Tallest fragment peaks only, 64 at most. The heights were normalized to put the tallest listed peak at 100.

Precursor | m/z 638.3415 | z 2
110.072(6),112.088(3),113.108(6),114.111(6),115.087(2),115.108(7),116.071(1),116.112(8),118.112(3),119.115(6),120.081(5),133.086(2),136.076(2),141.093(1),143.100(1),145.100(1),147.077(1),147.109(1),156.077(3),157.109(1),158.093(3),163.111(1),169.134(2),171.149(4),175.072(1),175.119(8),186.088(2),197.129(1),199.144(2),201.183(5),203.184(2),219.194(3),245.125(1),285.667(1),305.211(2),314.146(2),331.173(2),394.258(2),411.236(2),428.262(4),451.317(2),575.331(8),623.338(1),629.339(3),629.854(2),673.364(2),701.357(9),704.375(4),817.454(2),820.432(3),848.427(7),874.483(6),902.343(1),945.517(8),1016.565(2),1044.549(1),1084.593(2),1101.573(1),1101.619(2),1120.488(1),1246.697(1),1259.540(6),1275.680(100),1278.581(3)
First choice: SSRAGLQ[Deamidated]FPVGR (confident)
Mods: deamidation on Q7 | Formula: C55H90N18O17 | Calculated mass: 1274.6731 Da | Error: -3.7 ppm | Intensity explained: 64% | Measured neutral mass: 1274.668 Da
Peak labels: 1275.68 (precursor); 701.36 (b7); 945.52 (y9); 575.33 (y5); 175.12 (y1); 848.43 (b8); 874.48 (y8); 120.08 (F immonium); 428.26 (y4); 704.38 (y6); 158.09 (y1-NH3); 112.09 (R-NH3 immonium); 629.34 (precursor-H2O^2+); 820.43 (a8); 1084.59 (y10-NH3); 331.17 (b3); 314.15 (b3-NH3); 411.24 (y4-NH3); 673.36 (a7); 817.45 (y7); 1101.62 (y10); 1044.55 (b10); 175.07 (b2); 1101.57 (b11); 157.11 (y1-H2O); 147.08 (a2)

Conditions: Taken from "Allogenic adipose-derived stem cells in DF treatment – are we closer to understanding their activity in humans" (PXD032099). The sample originates from Homo sapiens. Proteins were digested with trypsin. Acquisition was done on Q Exactive. The software merged each recognised isotope cluster into one peak at charge 1.